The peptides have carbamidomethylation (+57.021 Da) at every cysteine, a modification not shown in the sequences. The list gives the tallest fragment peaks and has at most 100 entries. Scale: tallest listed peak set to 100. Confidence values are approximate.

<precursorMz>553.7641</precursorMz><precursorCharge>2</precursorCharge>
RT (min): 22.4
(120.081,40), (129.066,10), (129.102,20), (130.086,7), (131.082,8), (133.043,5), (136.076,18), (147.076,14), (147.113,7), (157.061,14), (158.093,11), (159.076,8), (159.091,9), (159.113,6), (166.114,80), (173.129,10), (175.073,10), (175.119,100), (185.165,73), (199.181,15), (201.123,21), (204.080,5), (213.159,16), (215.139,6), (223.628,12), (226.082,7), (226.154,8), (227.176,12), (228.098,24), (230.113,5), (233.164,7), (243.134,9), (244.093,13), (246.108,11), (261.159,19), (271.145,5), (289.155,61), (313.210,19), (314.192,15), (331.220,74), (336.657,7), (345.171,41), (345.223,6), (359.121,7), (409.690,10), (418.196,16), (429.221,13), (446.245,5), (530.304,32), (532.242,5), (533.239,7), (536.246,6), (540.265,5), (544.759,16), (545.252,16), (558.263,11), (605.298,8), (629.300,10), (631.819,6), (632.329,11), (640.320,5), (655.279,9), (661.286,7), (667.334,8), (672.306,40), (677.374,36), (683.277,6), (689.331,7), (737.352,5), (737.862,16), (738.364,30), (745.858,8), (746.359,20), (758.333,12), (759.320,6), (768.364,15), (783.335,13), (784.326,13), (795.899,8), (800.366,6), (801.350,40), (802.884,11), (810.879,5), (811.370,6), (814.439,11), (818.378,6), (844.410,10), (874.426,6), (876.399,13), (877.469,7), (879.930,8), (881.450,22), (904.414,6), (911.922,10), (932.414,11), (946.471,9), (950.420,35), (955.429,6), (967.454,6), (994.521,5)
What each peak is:
ion	m/z
y1	175.119
y2	331.220
y3	446.245
y5	689.331
y5++	345.171
y6	818.378
y6++	409.690
b2	289.155
b3	418.196
b4	532.242
b5	661.286
b7	932.414
y1-NH3	158.093
y2-H2O	313.210
y2-NH3	314.192
y3-NH3	429.221
y4-NH3	558.263
y5-NH3	672.306
y5-NH3++	336.657
y6-H2O	800.366
y6-NH3	801.350
b2-H2O	271.145
a2	261.159
a7	904.414
prec-H2O++	544.759
prec-NH3++	545.252
internal NED	359.121
imm(F)	120.081
Suggested sequence: [+27.9949]-FLENEDRR (fair, 75%)
Measured neutral mass: 1105.514 Da

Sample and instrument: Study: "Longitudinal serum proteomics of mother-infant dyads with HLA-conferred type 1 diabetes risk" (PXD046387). Organism: Homo sapiens. Serum proteomes were profiled longitudinally in mother-infant dyads with HLA-conferred type 1 diabetes susceptibility, where infants were weaned to extensively hydrolyzed or regular infant formula. Maternal samples were taken in pregnancy, at delivery and postpartum, and infant samples from cord blood onward, to study feeding effects, dyad correlations and perinatal and age-related changes. Experimental condition: material: serum; clinical group: HLA-conferred type 1 diabetes risk; time: time of delivery. Cleaved with trypsin. The mass spectrometer used was Q Exactive HF, with HCD as the fragmentation method.